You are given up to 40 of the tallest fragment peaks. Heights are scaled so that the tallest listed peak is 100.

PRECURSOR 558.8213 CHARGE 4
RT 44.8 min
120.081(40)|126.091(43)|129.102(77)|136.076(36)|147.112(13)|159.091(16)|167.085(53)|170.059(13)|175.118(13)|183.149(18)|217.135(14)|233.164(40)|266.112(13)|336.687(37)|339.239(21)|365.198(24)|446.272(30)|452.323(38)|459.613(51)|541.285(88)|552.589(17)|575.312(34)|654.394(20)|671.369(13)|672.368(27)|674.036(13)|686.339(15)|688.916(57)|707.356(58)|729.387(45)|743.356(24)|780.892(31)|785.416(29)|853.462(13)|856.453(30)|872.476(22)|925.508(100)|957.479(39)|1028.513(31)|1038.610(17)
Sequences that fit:
1. GQKVLDSGAPIKIPVGPETLGR: 0.90
Modifications: none; Formula: C99H170N28O30; Calculated mass: 2231.2638 Da; Share of listed intensity explained: 42%; Backbone bonds with an ion: 8 of 21; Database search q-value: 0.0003
Fragment matches:
m/z 175.12: y1
m/z 336.69: y6²⁺
m/z 339.24: int. PIK
m/z 365.20: y7²⁺
m/z 446.27: y4
m/z 452.32: int. PIKI
m/z 459.61: y13³⁺
m/z 575.31: y5
m/z 654.39: b13²⁺
m/z 672.37: y6
m/z 688.92: y13²⁺
m/z 729.39: y7
m/z 785.42: b8
m/z 856.45: b9
m/z 925.51: y9

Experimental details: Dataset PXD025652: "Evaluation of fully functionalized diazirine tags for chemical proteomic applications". Sampled organism(s): Homo sapiens. Peptides were produced with trypsin as the protease. Instrument used: Orbitrap Fusion Lumos. Fragmentation used: HCD.